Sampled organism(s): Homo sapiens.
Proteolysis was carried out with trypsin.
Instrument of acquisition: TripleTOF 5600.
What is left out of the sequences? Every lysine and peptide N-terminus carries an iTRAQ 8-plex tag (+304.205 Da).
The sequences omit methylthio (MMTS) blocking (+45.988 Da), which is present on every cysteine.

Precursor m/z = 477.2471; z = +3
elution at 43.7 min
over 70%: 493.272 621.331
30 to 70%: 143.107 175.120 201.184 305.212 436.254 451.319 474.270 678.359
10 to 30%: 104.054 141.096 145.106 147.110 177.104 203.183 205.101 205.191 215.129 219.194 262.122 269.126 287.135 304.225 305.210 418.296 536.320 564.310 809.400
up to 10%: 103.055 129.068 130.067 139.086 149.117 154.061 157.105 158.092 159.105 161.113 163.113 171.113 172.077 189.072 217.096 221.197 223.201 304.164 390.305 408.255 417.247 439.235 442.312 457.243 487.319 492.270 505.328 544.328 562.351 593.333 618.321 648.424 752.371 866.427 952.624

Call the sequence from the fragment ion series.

The precursor, m/z 477.2471 with charge state 3+, has neutral mass 1428.719 Da.

y ladder (C-terminus first), start = water + proton (19.018):
y1 175.120: +156.102 = R
y2 304.164: +129.044 = E
y3 417.247: +113.083 = L/I
y4 474.270: +57.023 = G
y6 678.359: +204.089 = possibly F + G (order not shown)
y8 866.427: +188.068 = possibly G + M, or S + T (order not shown)
Subtract the last y ion from the whole peptide (MH+): 563.30 = possibly M + Q, after taking off the terminal +304.21 (order not shown)

Take a proton (1.007) as the start and read the b series from the N-terminus:
b1 436.254: +435.247 = M with the terminal +304.21
b2 493.272: +57.018 = G
b3 564.310: +71.038 = A
b4 621.331: +57.021 = G
b5 752.371: +131.040 = M
b6 809.400: +57.029 = G

Between the cleavages of b 809.400 and y 474.270, by the precursor mass: 147.06 = F

The matched sequence, MGAGMGFGLER, has a theoretical mass of 1428.716 Da. Telling L from I takes more than these masses.

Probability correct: 0.99
Peak identities:
| m/z | ion |
|---|---|
| 175.120 | y1 |
| 304.164 | y2 |
| 417.247 | y3 |
| 474.270 | y4 |
| 678.359 | y6 |
| 866.427 | y8 |
| 436.254 | b1 |
| 493.272 | b2 |
| 564.310 | b3 |
| 621.331 | b4 |
| 752.371 | b5 |
| 809.400 | b6 |
| 158.092 | y1-NH3 |
| 287.135 | y2-NH3 |
| 457.243 | y4-NH3 |
| 408.255 | a1 |
| 536.320 | a3 |
| 129.068 | int(GA) |
| 171.113 | int(GL) |
| 262.122 | int(GFG) |
| 104.054 | imm. M |
| 305.212 | cleaved tag |